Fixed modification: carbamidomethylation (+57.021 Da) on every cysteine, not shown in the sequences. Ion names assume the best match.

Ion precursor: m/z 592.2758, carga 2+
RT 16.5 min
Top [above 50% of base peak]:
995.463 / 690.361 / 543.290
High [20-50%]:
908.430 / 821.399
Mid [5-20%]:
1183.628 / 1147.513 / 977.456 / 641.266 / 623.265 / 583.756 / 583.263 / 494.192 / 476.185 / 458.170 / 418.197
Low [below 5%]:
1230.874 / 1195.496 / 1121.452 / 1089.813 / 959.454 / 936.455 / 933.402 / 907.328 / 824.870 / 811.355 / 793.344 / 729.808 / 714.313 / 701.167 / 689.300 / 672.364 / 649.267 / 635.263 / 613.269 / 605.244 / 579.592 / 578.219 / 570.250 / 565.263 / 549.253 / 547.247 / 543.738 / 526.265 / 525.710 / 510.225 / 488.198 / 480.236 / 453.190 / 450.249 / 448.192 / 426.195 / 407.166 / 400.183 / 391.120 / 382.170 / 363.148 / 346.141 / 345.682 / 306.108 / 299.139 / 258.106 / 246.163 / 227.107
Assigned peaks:
258.106	b3-H2O
345.682	y6++
363.148	b4
476.185	b5-H2O
494.192	b5
526.265	y5-NH3
543.290	y5
583.756	precursor-NH3++
613.269	a6
641.266	b6
690.361	y6
821.399	y7
908.430	y8
977.456	y9-H2O
995.463	y9
Call: STSSMFPAEAR
Est. probability: 0.99
Competing matches: nothing close
Mods: none
Formula: C49H78N14O18S
Explained intensity: 71%
Backbone bonds with an ion: 5 of 10
Species: Phytophthora nicotianae
Precursor neutral mass: 1182.537 Da
Stretches of unproven order: S1-T2, P7-R11

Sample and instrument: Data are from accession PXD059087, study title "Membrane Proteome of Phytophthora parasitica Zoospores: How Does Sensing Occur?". Derived from Phytophthora nicotianae. Sample conditions: material: zoospore flagella membrane fraction; time: zoospore stage; medium: V8 liquid medium, then 2% water agar for 7 days, zoospores released in water; extract: membrane-enriched (Mem-PER), SDS-PAGE gel band in-gel tryptic digest. Proteolysis: trypsin. Instrument of acquisition: timsTOF Pro.